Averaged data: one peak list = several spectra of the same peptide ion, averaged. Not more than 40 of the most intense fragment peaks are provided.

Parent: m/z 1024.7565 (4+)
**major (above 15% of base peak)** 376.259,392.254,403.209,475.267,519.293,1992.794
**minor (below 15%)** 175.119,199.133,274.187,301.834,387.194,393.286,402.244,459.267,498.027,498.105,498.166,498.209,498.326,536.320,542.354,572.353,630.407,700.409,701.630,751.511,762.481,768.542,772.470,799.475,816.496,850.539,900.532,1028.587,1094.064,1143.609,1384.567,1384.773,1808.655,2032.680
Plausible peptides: {"E[Glu->pyro-Glu]TTPTTVN[Deamidated]GGTVHFKGEVVNAAC[Carbamidomethyl]AVDAGSVDQTVQLGQVR": "favoured, 75%", "E[Glu->pyro-Glu]TTPTTVNGGTVHFKGEVVN[Deamidated]AAC[Carbamidomethyl]AVDAGSVDQTVQLGQVR": "outside chance, 15%"}
Fragment matches (best match):
m/z 175.119: y1+
m/z 274.187: y2+
m/z 402.244: y3+
m/z 459.267: y4+
m/z 572.353: y5+
m/z 700.409: y6+
m/z 799.475: y7+
m/z 900.532: y8+
m/z 1028.587: y9+
m/z 1143.609: y10+

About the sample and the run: Sample from Escherichia coli. The data were collected using HCD fragmentation.